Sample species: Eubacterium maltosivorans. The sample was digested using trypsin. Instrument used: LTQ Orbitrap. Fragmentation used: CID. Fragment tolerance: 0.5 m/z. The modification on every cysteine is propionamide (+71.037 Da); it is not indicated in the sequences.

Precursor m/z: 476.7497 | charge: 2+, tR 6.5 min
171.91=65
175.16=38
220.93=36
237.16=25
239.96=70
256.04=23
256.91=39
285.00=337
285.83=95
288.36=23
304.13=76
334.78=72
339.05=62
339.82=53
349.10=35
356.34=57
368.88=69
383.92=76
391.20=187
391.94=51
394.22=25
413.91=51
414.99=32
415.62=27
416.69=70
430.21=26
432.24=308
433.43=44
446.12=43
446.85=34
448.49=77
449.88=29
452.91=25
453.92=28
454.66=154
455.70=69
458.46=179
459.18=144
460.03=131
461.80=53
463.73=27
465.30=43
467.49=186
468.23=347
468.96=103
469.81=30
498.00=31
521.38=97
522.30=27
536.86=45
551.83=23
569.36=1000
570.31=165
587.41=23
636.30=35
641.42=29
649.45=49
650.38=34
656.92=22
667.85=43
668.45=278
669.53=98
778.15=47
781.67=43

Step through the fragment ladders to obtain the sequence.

The neutral mass of the precursor (m/z 476.7497, 2+) is 951.485 Da.

Starting from water plus a proton (19.018), the y series reads from the C-terminus:
y1 175.16: +156.14 = R
y2 304.13: +128.97 = E
y3 432.24: +128.11 = K/Q
y4 569.36: +137.12 = H
y5 668.45: +99.09 = V
The gap from the last y ion to the whole peptide (MH+) is 284.04, which corresponds to a gap (could be F + H, or H + M(+15.99), or K/Q + R, in either order)

b ions, from the N-terminus, starting at a proton (1.007):
b(n) 285.00: +283.99 = a gap (could be F + H, or H + M(+15.99), or K/Q + R, in either order)
b(n) 521.38: +236.38 = a gap (could be H + V, in either order)
b(n) 649.45: +128.07 = K/Q
Final b -> MH+ less water: 285.03 = a gap (could be E + R, or V + W, in either order)

That gives {283.99}VH(K/Q)ER; these steps do not settle the rest.

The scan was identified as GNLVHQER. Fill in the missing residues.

- GNL: calculated 284.148, observed 283.99
Calculated mass 951.489 Da; observed 951.485 Da.

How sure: confident, 99%
Ions assigned: {"y1": 175.16, "y2": 304.13, "y3": 432.24, "y4": 569.36, "y5": 668.45, "y6++": 391.20, "b3": 285.00, "b5": 521.38, "b6": 649.45, "y3 isotope": 433.43, "b5 isotope": 522.30, "y4 isotope": 570.31, "y5 isotope": 669.53}